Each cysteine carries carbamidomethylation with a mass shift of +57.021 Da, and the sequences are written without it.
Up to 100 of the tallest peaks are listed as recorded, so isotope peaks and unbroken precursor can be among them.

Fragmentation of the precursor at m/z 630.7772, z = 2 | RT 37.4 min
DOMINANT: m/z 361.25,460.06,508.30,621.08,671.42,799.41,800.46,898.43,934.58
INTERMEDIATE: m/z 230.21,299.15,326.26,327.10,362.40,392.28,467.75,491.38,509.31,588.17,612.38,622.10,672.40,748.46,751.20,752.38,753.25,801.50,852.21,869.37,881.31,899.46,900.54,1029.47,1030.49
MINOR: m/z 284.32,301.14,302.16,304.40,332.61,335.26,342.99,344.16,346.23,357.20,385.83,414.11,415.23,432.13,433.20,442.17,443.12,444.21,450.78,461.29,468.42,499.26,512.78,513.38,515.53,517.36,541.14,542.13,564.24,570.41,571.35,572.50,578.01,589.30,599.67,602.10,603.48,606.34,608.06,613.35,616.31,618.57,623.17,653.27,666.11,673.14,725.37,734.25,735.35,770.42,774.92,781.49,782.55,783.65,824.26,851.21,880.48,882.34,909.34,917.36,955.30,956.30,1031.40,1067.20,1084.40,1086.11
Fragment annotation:
335.26  y2 +CR
392.28  y3 +G
491.38  y4 +V
748.46  y6 +NE[+14.0157]
934.58  y7 +W
467.75  y7^2+
327.10  b2 +YY
513.38  b3 +W
770.42  b5 +NE[+14.0157]
869.37  b6 +V
616.31  y5-H2O
299.15  a2
Plausible peptides:
1. YYWNE[+14.0157]VGCR, probability 0.85
Molecular formula: C57H77N15O16S | Matched intensity: 17% | Backbone bonds with an ion: 5 of 8 | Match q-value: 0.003

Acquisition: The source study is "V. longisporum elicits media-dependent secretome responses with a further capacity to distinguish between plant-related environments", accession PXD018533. The sample material stems from Verticillium longisporum. Conditions of this sample: strain: Vl43; material: culture supernatant (exoproteome); medium: simulated xylem medium; time: 4 days in test medium after 4 days pre-culture. For digestion, trypsin was used. Note that the data were acquired on LTQ Orbitrap Velos with CID fragmentation. Low-resolution MS/MS; allow 0.5 m/z on fragment masses.